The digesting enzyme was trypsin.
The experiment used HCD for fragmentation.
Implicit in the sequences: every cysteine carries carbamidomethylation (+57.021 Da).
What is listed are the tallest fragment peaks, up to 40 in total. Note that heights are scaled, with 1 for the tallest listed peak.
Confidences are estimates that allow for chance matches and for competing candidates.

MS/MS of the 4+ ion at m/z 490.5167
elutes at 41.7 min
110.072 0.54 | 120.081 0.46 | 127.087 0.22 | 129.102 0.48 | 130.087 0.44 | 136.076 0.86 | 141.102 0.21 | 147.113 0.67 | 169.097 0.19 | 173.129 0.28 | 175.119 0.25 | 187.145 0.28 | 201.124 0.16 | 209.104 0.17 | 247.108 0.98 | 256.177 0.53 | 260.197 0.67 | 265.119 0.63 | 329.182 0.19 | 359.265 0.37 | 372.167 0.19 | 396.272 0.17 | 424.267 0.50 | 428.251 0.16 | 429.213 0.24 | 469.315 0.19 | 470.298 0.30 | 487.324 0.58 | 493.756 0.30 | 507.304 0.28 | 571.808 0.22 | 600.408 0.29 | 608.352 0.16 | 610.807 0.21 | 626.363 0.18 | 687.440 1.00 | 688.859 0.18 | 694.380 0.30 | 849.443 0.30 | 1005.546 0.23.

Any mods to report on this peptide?
Negative.

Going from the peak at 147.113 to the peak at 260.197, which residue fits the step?
gap=113.084; residue=leucine or isoleucine (L/I); residue mass=113.084

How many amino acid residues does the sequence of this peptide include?
It contains 17 residues.

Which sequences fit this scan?
1. RVPATTLYAHFEQANIK (confidence 99%)

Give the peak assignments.
  147.11 y1
  260.20 y2
  849.44 y7
  493.76 y8^2
  610.81 y10^2
  256.18 b2
  424.27 b4
  626.36 b6
  129.10 y1-H2O
  130.09 y1-NH3
  428.25 y4-NH3
  507.30 b5-H2O
  608.35 b6-H2O
  396.27 a4
  141.10 int PA-CO
  169.10 int PA
  209.10 int AH
  372.17 int YAH
  110.07 H immonium
  120.08 F immonium
  136.08 Y immonium